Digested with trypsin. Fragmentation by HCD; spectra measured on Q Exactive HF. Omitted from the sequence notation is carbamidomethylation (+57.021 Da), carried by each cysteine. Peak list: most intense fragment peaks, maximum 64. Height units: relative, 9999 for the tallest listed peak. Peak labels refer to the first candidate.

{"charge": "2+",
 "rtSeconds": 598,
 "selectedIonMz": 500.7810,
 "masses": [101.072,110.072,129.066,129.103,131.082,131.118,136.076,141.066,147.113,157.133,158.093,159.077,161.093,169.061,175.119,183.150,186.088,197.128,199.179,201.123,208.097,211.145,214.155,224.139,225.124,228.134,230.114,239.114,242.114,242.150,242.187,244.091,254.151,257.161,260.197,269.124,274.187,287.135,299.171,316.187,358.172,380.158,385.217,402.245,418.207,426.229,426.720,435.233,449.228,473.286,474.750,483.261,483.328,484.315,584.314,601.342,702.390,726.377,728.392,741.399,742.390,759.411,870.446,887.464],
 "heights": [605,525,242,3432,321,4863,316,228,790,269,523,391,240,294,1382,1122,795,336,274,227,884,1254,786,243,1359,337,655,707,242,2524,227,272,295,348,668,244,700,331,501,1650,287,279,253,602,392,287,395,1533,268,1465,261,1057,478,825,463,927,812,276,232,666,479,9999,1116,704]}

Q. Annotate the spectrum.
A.
175.119	y(1)
274.187	y(2)
402.245	y(3)
473.286	y(4)
601.342	y(5)
702.390	y(6)
759.411	y(7)
887.464	y(8)
242.150	b(2)
299.171	b(3)
158.093	y(1)-NH3
257.161	y(2)-NH3
385.217	y(3)-NH3
584.314	y(5)-NH3
741.399	y(7)-H2O
742.390	y(7)-NH3
870.446	y(8)-NH3
435.233	y(8)-H2O++
224.139	b(2)-H2O
225.124	b(2)-NH3
214.155	a(2)
131.082	internal-GT-CO
141.066	internal-GT-H2O
159.077	internal-GT
186.088	internal-QG
228.134	internal-QV
230.114	internal-TQ
269.124	internal-QGT-H2O
287.135	internal-QGT
358.172	internal-GTQA
101.072	imm(Q)

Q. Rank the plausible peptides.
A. {"LQGTQAQVR": 0.99}